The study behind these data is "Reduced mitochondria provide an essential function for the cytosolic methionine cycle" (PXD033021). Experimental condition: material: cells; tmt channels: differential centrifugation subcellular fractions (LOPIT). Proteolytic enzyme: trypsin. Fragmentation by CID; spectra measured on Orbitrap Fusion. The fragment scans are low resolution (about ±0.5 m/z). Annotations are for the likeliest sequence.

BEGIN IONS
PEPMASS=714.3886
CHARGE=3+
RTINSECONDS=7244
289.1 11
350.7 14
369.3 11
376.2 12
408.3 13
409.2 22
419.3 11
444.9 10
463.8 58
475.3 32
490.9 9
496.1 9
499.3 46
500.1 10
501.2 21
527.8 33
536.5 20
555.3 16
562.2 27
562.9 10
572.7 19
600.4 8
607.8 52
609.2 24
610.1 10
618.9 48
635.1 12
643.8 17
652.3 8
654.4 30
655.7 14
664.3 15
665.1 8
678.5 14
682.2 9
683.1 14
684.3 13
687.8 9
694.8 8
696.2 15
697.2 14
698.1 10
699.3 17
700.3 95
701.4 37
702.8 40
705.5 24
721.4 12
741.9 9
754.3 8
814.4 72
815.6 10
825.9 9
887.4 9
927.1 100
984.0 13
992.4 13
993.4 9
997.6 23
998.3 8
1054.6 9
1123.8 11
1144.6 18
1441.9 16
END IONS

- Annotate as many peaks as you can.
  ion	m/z
y2 +NR	289.1
y3 +W	475.3
y5 +PQ	700.3
y5^2	350.7
y6 +N	814.4
y9 +GC[Carbamidomethyl]L	1144.6
y9^2	572.7
y11^2 +AA	643.8
b3 +[TMT6plex]-VLI	555.3
b4 +V	654.4
b8	997.6
b8^2	499.3
b9 +G	1054.6
b9^2	527.8
b10^2 +C[Carbamidomethyl]	607.8
b11^2 +L	664.3
b12 +N	1441.9
b12^2	721.4
b15^2 +PQW	927.1
b16^2 +N	984.0
y5-18	682.2
y5+i	701.4
y6+i	815.6

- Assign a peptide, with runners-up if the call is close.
  [TMT6plex]-VLIVSNAAGC[Carbamidomethyl]LNPQWNR
P(correct): 0.99